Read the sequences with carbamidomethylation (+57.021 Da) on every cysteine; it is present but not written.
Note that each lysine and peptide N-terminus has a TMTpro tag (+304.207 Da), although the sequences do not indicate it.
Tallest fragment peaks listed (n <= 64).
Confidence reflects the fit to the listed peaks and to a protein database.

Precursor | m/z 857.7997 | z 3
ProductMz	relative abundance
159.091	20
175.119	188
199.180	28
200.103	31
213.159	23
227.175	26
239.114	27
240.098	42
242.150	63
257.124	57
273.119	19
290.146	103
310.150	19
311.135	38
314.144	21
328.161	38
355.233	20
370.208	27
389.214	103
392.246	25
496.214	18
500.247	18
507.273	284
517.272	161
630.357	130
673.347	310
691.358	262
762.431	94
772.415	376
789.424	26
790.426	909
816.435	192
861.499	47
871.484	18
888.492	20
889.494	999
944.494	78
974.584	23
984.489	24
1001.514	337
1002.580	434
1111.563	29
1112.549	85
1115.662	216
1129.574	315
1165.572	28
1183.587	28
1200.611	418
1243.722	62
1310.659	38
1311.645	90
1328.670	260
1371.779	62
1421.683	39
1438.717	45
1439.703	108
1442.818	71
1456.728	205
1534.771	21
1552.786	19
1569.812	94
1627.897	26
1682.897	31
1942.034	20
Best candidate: SDPSVVLLQQAQGQWLQVDR [0.99]
Formula: C107[13C]7H184N30[15N]2O35
Monoisotopic mass: 2570.3777 Da
Error: -0.2 ppm
Intensity explained: 97%
Cleavages seen: 18 of 19
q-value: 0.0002
Observed mass: 2570.377 Da
Assignments:
175.119,y1
290.146,y2
389.214,y3
517.272,y4
630.357,y5
816.435,y6
944.494,y7
1001.514,y8
1129.574,y9
1200.611,y10
1328.670,y11
1456.728,y12
1569.812,y13
1682.897,y14
392.246,b1
507.273,b2
691.358,b4
790.426,b5
889.494,b6
1002.580,b7
1115.662,b8
1243.722,b9
1371.779,b10
1442.818,b11
1627.897,b13
1942.034,b15
273.119,y2-NH3
500.247,y4-NH3
984.489,y8-NH3
1111.563,y9-H2O
1112.549,y9-NH3
1183.587,y10-NH3
1310.659,y11-H2O
1311.645,y11-NH3
1438.717,y12-H2O
1439.703,y12-NH3
1552.786,y13-NH3
673.347,b4-H2O
772.415,b5-H2O
871.484,b6-H2O
762.431,a5
861.499,a6
974.584,a7
199.180,int(LL-CO)
200.103,int(QA)
213.159,int(VL)
227.175,int(LL)
242.150,int(LQ)
257.124,int(QQ)
314.144,int(QGQ)
328.161,int(QQA)
355.233,int(LLQ)
370.208,int(LQQ)
159.091,immonium W

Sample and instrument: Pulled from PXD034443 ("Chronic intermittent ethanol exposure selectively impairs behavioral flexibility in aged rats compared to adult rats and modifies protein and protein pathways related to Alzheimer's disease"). Material from Rattus norvegicus was analysed. Experimental condition: material: hippocampus; time: aged (70 weeks old at start); tmt mix: ethanol gavage and water gavage rats; fraction: 17. Protease for the digest: trypsin. Instrument of acquisition: Q Exactive HF.